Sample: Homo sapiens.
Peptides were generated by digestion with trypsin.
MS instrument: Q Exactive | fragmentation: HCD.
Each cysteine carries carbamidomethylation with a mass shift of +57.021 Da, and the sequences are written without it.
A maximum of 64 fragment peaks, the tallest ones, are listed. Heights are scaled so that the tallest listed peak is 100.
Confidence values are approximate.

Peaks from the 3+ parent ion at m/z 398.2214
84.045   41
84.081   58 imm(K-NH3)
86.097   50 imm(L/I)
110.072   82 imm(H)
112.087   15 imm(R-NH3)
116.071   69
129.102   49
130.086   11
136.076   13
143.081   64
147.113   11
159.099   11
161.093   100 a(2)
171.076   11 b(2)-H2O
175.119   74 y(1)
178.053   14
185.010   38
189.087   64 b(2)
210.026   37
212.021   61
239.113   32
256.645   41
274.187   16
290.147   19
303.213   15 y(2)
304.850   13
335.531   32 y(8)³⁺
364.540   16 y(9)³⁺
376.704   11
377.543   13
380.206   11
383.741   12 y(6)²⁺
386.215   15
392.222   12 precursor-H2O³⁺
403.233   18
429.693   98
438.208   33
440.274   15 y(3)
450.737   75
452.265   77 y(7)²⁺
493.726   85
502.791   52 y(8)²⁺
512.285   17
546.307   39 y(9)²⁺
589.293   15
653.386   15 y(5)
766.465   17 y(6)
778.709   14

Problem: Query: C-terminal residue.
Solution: Arginine (R).

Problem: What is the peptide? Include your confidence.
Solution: TSTHLNVHKR, 99%